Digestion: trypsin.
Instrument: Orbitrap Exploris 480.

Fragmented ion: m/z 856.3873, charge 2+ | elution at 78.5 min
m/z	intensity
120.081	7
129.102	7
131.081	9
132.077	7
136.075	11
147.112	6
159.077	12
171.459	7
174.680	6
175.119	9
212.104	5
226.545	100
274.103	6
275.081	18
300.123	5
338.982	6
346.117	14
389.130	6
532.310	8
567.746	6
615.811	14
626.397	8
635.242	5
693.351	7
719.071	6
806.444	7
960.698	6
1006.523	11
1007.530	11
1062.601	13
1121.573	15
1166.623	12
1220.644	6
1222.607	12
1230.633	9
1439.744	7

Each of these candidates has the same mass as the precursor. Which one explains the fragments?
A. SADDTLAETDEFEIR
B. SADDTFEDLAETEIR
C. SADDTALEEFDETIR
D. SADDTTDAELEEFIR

Option D: SADDTTDAELEEFIR. Looking at matched b and y ions, we get 6 for A, 5 for B, 5 for C and 8 for D.

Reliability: 0.99
What each peak is:
120.081 immonium F
131.081 a2
159.077 b2
175.119 y1
274.103 b3
389.130 b4
693.351 y5
806.444 y6
1006.523 y8
1007.530 y8 13C
1222.607 y10